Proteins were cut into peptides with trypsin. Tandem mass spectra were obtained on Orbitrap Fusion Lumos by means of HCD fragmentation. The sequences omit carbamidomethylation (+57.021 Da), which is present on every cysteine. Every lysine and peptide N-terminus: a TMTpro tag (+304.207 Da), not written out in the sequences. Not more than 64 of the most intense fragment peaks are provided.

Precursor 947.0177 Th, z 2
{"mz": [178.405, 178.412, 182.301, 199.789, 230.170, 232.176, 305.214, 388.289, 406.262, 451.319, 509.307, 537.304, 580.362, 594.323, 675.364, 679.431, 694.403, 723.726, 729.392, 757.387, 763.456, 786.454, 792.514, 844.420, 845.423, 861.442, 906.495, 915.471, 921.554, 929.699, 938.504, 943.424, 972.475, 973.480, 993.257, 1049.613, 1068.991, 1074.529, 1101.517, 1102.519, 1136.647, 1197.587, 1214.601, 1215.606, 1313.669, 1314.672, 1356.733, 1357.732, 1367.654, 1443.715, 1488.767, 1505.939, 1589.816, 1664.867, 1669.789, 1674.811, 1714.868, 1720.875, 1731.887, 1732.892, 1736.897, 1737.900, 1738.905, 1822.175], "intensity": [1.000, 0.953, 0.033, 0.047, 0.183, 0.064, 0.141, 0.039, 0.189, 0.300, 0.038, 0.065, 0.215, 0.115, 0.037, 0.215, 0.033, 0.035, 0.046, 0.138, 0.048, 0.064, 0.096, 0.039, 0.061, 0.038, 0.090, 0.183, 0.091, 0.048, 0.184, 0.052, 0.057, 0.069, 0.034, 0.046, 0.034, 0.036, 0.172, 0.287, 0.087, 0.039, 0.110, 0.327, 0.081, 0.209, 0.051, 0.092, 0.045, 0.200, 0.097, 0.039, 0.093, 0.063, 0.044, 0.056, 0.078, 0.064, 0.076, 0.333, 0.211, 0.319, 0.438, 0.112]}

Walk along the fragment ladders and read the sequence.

The uncharged mass of the precursor at m/z 947.0177 (2+) is 1892.021 Da.

Reading the y ions from the C-terminus, with water plus a proton (19.018) as the start:
y1 451.319: +432.301 = K(+304.21)
y2 580.362: +129.043 = E
y3 679.431: +99.069 = V
y4 792.514: +113.083 = L/I
y5 921.554: +129.040 = E
y6 1049.613: +128.059 = Q
y7 1136.647: +87.034 = S
y9 1356.733: +220.086 = a gap, perhaps G + Y
Remainder from the last y ion to MH+: 536.30 = a gap, perhaps M + T, after taking off the terminal +304.21

b ladder from the N-terminus, baseline proton = 1.007:
b1 406.262: +405.255 = T with the terminal +304.21
b2 537.304: +131.042 = M
b3 594.323: +57.019 = G
b4 757.387: +163.064 = Y
b5 844.420: +87.033 = S
b6 972.475: +128.055 = Q
b7 1101.517: +129.042 = E
b8 1214.601: +113.084 = L/I
b9 1313.669: +99.068 = V
Mass difference, last b ion to MH+ minus H2O: 561.35 = a gap, perhaps E + K(+304.21)

Peptide match TMGYSQEIVEK; calc. mass 1892.021 Da. Telling L from I takes more than these masses.

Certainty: secure
Peak identities: {"451.319": "y1+ +K", "580.362": "y2+ +E", "679.431": "y3+ +V", "792.514": "y4+ +I", "921.554": "y5+ +E", "1049.613": "y6+ +Q", "1136.647": "y7+ +S", "1356.733": "y9+ +GY", "406.262": "b1+ +T", "537.304": "b2+ +M", "594.323": "b3+ +G", "757.387": "b4+ +Y", "844.420": "b5+ +S", "972.475": "b6+ +Q", "1101.517": "b7+ +E", "1214.601": "b8+ +I", "1313.669": "b9+ +V", "1197.587": "b8-NH3+", "509.307": "a2+", "729.392": "a4+", "938.504": "precursor-NH3++", "305.214": "cleaved tag", "973.480": "b6+ 13C"}